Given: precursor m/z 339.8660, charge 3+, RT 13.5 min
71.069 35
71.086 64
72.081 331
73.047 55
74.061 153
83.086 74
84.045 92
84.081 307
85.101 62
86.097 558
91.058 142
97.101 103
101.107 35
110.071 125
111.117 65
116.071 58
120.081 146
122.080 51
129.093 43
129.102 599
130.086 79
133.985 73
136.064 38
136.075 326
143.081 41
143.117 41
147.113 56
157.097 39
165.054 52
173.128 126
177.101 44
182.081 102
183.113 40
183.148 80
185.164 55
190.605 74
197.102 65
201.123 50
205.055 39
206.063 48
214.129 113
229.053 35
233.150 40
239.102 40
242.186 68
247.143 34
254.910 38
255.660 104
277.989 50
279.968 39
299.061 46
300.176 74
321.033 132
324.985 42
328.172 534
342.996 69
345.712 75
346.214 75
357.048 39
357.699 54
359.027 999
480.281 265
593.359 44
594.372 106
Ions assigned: 182.081 y1 +Y | 239.102 y2 +G | 480.281 y4 +KI | 593.359 y5 +I | 345.712 y6²⁺ +P | 214.129 b2 +GR | 328.172 b3 +N | 197.102 b2-NH3 | 300.176 a3 | 84.081 imm. K-NH3 | 86.097 imm. L/I | 101.107 imm. K | 136.075 imm. Y
Possible sequences:
1. GRNPIKIGY (prob. 99%)
Modifications: none; Chemical formula: C46H76N14O12; Theoretical neutral mass: 1016.5767 Da; Precursor mass error: -0.5 ppm; Bonds covered: 6 of 8; Order taken from the database: G1-R2, K6-I7

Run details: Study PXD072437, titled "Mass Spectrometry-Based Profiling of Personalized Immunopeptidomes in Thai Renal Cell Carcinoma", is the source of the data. The biological source of the sample is Homo sapiens. Conditions of this sample: material: kidney tumour tissue; clinical group: renal cell carcinoma; extract: HLA class I immunopeptides (W6/32 immunoprecipitation); fraction: 1. The peptides were not produced by a protease digestion step. Data were collected on Q Exactive HF.